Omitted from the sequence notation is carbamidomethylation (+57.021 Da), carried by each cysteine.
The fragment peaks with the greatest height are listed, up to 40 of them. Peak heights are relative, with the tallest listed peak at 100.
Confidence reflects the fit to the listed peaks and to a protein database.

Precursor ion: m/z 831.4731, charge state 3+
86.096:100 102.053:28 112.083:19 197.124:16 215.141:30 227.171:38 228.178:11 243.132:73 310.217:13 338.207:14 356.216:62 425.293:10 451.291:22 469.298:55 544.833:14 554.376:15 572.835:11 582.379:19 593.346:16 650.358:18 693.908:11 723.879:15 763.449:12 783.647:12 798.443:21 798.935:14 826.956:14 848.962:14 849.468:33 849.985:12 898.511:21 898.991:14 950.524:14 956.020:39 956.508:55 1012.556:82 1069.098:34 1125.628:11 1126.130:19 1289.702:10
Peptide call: ELLLLDVTPLSLGIETLGGIFTR with a sodium ion in place of a proton (+21.982 Da); the site is not settled [40%]
Neutral mass: 2491.397 Da
Explained peaks:
m/z 86.10: Imm-L/I
m/z 102.05: a1
m/z 215.14: a2
m/z 243.13: b2
m/z 338.21: b3-H2O
m/z 356.22: b3
m/z 451.29: b4-H2O
m/z 469.30: b4
m/z 582.38: b5
m/z 593.35: y5
m/z 650.36: y6
m/z 763.45: y7
m/z 798.44: y15++
m/z 848.96: y16++
m/z 898.51: y17++
m/z 956.02: y18++
m/z 1012.56: y19++
m/z 1069.10: y20++
m/z 1125.63: y21++
m/z 1126.13: y21++ iso1

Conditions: The sample originates from Morus alba. Sample conditions: material: suspension culture cells; extract: total protein, phenol extraction, tryptic digest. Protein digestion was performed with trypsin. MS/MS on 6550 iFunnel Q-TOF LC/MS, fragmentation by CID.